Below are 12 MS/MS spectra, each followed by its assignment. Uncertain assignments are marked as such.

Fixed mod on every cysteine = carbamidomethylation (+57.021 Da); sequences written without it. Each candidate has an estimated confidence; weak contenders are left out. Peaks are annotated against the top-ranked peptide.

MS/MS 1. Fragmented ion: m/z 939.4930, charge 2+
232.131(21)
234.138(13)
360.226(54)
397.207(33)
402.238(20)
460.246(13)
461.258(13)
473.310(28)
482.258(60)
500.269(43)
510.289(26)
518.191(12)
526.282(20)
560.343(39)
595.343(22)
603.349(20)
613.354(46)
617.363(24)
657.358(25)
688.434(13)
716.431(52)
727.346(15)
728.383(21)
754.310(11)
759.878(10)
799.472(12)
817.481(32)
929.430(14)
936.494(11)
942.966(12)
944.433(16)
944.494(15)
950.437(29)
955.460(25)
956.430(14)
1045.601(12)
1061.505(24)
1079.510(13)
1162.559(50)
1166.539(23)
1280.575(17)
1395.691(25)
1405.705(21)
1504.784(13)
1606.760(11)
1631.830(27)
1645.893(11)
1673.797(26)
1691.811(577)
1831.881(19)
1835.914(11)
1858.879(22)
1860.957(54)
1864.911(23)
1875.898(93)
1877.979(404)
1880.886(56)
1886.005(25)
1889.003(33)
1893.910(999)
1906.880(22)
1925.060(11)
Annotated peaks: y4 at 460.246; y9 at 1061.505; y10 at 1162.559; y14^2 at 759.878; y15 at 1631.830; b3 at 360.226; b4 at 473.310; b5 at 560.343; b6 at 617.363; b7 at 716.431; b8 at 817.481; b10 at 1045.601; b8-18 at 799.472; a7 at 688.434; precursor at 1877.979
Putative peptide: VFLISGVTLDNCVEVGR
Confidence: very likely
Precursor mass error: -0.1 ppm | Bonds covered: 9 of 16 | Taxon: Mus musculus

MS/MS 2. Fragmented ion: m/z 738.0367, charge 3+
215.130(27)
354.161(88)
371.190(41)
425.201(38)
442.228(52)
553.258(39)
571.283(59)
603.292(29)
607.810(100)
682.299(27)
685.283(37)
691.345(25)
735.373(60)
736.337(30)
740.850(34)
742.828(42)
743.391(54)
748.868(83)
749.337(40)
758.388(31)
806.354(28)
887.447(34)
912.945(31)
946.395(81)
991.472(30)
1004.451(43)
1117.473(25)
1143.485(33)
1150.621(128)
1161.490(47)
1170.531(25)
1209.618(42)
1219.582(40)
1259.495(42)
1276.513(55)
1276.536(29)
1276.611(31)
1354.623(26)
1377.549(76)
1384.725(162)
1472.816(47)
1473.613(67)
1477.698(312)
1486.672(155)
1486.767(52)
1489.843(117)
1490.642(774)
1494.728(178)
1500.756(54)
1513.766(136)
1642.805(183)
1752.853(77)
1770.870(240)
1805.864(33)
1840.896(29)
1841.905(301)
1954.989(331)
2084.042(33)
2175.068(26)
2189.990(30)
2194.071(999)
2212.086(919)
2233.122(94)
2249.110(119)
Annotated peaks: y10^2 at 607.810; y12 at 1384.725; y13 at 1513.766; y14 at 1642.805; y15 at 1770.870; y16 at 1841.905; y17 at 1954.989; y18 at 2084.042; b3 at 371.190; b4 at 442.228; y13-17^2 at 748.868; y15-18 at 1752.853; y16-17^2 at 912.945; b3-17 at 354.161; b4-17 at 425.201; b5-17 at 553.258; b6-17 at 682.299; precursor at 2212.086
Putative peptide: QELAQEEGINQALREEAQR
Confidence: very likely
Precursor mass error: +0.1 ppm | Bonds covered: 8 of 18 | Taxon: Mus musculus

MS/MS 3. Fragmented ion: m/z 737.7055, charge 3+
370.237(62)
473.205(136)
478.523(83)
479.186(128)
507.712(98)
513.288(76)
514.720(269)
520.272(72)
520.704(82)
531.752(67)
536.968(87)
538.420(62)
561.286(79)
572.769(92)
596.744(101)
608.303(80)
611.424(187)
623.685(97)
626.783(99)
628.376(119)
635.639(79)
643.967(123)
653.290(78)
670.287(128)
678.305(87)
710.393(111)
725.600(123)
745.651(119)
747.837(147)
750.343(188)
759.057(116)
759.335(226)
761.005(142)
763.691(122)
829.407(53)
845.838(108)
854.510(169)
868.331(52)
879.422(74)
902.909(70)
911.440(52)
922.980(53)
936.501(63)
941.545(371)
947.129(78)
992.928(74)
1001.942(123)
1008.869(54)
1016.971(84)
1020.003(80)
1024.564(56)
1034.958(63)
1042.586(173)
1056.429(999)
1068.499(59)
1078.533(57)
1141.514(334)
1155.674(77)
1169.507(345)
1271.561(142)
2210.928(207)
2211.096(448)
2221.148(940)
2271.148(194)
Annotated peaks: y5 at 611.424; y7 at 854.510; y8 at 941.545; y9 at 1042.586; y10 at 1155.674; b8^2 at 479.186; b9 at 1056.429; b10 at 1169.507; y9-18 at 1024.564; y9-17^2 at 513.288; b11-18^2 at 626.783; precursor at 2211.096
Putative peptide: CNLHM[Oxidation]NGNVITSDQPILLR
Confidence: very likely
Precursor mass error: +0.5 ppm | Bonds covered: 6 of 18 | Taxon: Mus musculus

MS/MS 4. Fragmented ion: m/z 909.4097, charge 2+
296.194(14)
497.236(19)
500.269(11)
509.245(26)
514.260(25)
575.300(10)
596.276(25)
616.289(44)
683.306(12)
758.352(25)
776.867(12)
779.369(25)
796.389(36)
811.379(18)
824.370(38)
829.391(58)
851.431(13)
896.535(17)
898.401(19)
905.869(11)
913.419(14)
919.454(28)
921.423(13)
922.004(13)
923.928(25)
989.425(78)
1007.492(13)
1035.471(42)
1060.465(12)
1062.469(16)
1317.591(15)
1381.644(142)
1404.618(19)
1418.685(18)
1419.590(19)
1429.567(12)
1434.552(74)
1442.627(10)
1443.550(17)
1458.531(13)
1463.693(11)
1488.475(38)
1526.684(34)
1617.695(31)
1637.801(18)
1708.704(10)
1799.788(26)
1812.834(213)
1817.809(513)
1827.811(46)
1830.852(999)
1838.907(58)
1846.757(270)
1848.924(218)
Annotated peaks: y5 at 616.289; y8 at 989.425; y9 at 1060.465; y14 at 1617.695; b5 at 500.269; b7 at 758.352; b8 at 829.391; b3-18 at 296.194; b8-18 at 811.379; precursor at 1817.809
Putative peptide: VTLADEEAPM[Oxidation]EPENEK
Confidence: very likely
Precursor mass error: +0.6 ppm | Bonds covered: 5 of 15

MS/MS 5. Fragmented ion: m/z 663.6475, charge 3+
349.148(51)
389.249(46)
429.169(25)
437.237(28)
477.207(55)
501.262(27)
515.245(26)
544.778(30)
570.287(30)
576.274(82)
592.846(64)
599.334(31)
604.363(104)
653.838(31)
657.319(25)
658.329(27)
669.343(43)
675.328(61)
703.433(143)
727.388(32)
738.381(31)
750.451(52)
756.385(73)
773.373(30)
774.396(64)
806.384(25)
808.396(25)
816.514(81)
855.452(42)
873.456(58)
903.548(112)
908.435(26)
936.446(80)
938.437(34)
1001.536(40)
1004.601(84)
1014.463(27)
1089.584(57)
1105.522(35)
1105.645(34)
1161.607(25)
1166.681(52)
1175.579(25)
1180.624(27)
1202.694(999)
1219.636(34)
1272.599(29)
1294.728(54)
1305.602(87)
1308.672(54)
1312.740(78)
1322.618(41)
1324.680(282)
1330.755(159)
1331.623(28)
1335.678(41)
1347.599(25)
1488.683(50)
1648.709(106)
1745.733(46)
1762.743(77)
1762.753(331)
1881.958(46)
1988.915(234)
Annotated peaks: y7 at 806.384; y11 at 1272.599; y13 at 1488.683; y14 at 1648.709; y15 at 1762.753; y16^2 at 938.437; y4-18 at 501.262; y15-17 at 1745.733; precursor at 1988.915
Putative peptide: LLNCSEFAFTDTAKEDK
Confidence: very likely
Precursor mass error: +0.5 ppm | Bonds covered: 6 of 16 | Taxon: Mus musculus

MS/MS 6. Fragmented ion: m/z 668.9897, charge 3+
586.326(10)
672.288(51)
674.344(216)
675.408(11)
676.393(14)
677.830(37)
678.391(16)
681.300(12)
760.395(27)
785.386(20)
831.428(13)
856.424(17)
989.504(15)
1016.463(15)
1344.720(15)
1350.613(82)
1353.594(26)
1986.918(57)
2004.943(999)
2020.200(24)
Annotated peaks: y5 at 586.326; y7 at 760.395; y8 at 831.428; y10 at 989.504; b9 at 785.386; b10 at 856.424; b11 at 1016.463; precursor at 2004.943
Putative peptide: RGTGPGSATACGTASSARPDK
Confidence: very likely
Precursor mass error: +1.5 ppm | Bonds covered: 6 of 20 | Taxon: Mus musculus

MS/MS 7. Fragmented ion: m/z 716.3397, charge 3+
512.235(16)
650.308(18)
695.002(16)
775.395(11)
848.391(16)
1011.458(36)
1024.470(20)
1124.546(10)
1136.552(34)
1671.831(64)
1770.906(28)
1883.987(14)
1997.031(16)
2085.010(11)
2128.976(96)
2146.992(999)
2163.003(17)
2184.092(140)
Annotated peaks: y7 at 848.391; y8 at 1011.458; y9 at 1124.546; b8^2 at 512.235; b9 at 1136.552; b10^2 at 650.308; precursor-64^3 at 695.002; precursor at 2146.992
Putative peptide: [Acetyl]-M[Oxidation]DIRPNHTIYINNMNDK
Confidence: toss-up

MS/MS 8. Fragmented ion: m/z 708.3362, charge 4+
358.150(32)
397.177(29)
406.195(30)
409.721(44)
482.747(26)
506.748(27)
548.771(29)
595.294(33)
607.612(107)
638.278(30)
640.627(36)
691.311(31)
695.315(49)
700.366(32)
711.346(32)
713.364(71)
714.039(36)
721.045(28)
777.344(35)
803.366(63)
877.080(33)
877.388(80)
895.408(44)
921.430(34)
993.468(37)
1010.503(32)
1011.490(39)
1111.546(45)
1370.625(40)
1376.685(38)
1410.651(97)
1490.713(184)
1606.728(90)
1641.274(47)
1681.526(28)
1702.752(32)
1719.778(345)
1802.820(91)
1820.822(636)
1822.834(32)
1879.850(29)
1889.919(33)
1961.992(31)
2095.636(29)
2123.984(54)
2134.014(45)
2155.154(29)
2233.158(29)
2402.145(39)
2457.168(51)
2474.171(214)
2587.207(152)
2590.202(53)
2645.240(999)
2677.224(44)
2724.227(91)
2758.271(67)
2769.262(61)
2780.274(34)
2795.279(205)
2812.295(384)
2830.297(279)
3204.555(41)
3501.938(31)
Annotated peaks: y6^2 at 409.721; y12 at 1490.713; y13^2 at 803.366; y14 at 1719.778; y15 at 1820.822; y15^3 at 607.612; y16^3 at 640.627; y21 at 2474.171; y23 at 2645.240; b10 at 1010.503; b11 at 1111.546; y14-17 at 1702.752; y15-18 at 1802.820; y21-17 at 2457.168; b8-17^2 at 397.177; b10-17 at 993.468; b18-18 at 1879.850; precursor at 2830.297
Putative peptide: ANGNARPETVTNDDEEALDEETKRR
Confidence: very likely
Precursor mass error: +1.1 ppm | Bonds covered: 8 of 24 | Taxon: Mus musculus

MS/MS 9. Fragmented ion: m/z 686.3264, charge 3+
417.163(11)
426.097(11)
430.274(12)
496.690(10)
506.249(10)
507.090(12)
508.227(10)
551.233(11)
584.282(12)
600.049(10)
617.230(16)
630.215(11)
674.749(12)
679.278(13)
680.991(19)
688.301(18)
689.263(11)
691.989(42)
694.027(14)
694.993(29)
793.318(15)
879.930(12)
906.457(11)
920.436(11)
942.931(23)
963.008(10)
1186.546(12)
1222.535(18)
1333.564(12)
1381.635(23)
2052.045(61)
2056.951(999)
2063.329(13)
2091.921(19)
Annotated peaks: b10 at 1222.535; y9-18^2 at 506.249; precursor at 2056.951
Putative peptide: HYQEAYVHGHAETPVYR
Confidence: toss-up

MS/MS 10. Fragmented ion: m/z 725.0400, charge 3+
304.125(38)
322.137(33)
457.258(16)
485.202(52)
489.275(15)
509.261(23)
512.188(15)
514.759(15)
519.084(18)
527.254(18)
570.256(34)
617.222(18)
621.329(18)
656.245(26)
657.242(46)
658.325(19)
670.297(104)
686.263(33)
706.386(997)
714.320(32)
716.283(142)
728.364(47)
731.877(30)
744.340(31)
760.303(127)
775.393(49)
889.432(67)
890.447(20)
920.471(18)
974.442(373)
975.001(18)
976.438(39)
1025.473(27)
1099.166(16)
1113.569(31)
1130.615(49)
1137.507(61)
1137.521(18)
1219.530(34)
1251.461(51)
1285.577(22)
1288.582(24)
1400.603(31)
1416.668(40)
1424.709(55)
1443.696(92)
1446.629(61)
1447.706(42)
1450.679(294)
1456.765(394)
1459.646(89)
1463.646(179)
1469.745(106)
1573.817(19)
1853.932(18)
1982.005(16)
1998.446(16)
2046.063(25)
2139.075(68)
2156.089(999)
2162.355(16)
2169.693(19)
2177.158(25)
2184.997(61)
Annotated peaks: y6 at 775.393; y7 at 889.432; y9 at 1130.615; y13 at 1573.817; y10-18^2 at 621.329
Putative peptide: QTEQLKDAELKNTELQER
Confidence: very likely
Precursor mass error: -1.9 ppm | Bonds covered: 4 of 17 | Taxon: Mus musculus

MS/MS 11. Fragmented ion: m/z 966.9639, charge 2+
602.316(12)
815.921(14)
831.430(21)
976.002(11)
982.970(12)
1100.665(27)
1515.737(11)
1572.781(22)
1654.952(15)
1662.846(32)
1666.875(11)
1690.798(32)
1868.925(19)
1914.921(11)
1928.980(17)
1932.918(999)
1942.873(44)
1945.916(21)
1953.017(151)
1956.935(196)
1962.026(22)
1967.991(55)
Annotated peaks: y15 at 1690.798; precursor at 1932.918
Putative peptide: IEGDM[Oxidation]IVCAAYAHELPK
Confidence: toss-up

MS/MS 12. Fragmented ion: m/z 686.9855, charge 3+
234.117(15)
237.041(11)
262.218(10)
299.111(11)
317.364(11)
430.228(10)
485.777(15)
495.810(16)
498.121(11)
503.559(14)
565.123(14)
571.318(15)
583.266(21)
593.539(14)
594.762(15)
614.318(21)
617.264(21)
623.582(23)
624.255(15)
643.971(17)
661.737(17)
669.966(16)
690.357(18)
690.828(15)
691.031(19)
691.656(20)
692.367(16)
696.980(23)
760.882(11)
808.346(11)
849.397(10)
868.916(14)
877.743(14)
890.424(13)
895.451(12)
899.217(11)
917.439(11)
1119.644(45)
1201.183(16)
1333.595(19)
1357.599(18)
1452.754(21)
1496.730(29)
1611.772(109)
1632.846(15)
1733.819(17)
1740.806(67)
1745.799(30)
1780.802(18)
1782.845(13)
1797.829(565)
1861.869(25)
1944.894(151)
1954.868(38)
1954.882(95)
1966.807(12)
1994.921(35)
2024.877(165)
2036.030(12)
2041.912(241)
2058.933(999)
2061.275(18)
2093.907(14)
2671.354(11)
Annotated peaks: y8^2 at 495.810; y9 at 1119.644; y12 at 1496.730; y13 at 1611.772; y14 at 1740.806; y15 at 1797.829; y16 at 1944.894; y15-64 at 1733.819; y15-17 at 1780.802; y15-18^2 at 890.424; precursor at 2058.933
Putative peptide: NFGEDM[Oxidation]DDERLKELFGK
Confidence: very likely
Precursor mass error: -0.8 ppm | Bonds covered: 7 of 16 | Taxon: Mus musculus

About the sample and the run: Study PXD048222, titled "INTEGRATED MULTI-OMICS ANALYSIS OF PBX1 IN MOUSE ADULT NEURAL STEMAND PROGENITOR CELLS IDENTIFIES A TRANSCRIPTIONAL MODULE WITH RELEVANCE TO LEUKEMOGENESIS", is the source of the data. The sample derives from Mus musculus. Proteins lysed in SDS/urea, reduced with TCEP, alkylated with iodoacetamide, digested on S-Trap micro columns with trypsin/Lys-C, desalted on C18 SPE; LC-MS/MS on timsTOF Pro 2; replicate 1 in one batch, replicates 2-3 in a second batch. Digested with trypsin. What were the spectra measured on? timsTOF Pro 2. The software merged each recognised isotope cluster into one peak at charge 1.